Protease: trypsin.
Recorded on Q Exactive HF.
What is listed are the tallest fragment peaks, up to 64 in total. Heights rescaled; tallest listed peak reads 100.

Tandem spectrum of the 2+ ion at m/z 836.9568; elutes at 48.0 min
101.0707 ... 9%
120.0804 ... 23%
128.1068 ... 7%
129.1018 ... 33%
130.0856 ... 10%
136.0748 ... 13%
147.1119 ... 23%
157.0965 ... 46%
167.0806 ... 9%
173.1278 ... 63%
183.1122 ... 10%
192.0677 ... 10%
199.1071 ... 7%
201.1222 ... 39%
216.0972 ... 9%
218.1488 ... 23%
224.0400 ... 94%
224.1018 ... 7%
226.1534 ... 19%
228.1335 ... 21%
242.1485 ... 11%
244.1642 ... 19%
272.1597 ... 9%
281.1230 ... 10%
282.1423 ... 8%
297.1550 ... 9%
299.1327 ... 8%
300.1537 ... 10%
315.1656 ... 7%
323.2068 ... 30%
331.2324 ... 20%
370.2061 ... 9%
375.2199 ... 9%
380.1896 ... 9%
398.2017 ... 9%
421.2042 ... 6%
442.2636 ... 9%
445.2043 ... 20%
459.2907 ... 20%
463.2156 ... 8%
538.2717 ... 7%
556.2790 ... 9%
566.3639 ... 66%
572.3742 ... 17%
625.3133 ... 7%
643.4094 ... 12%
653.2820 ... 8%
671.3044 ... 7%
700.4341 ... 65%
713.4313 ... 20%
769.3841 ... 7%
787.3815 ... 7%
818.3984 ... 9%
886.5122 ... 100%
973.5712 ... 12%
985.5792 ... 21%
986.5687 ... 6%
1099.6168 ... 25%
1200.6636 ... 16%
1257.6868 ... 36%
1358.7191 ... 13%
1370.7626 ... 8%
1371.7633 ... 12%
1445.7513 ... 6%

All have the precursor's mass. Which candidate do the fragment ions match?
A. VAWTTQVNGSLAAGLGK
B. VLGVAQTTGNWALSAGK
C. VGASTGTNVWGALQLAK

Answer: C (VGASTGTNVWGALQLAK).

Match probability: 0.99
Peak assignments:
* 147.1119 = y1
* 218.1488 = y2
* 331.2324 = y3
* 459.2907 = y4
* 572.3742 = y5
* 643.4094 = y6
* 700.4341 = y7
* 886.5122 = y8
* 985.5792 = y9
* 1099.6168 = y10
* 1200.6636 = y11
* 1257.6868 = y12
* 1445.7513 = y14
* 157.0965 = b2
* 228.1335 = b3
* 315.1656 = b4
* 787.3815 = b9
* 130.0856 = y1-NH3
* 201.1222 = y2-NH3
* 442.2636 = y4-NH3
* 297.1550 = b4-H2O
* 398.2017 = b5-H2O
* 671.3044 = b8-NH3
* 769.3841 = b9-H2O
* 129.1018 = a2
* 216.0972 = internal-TN
* 242.1485 = internal-LQ
* 370.2061 = internal-GALQ
* 101.0707 = immonium Q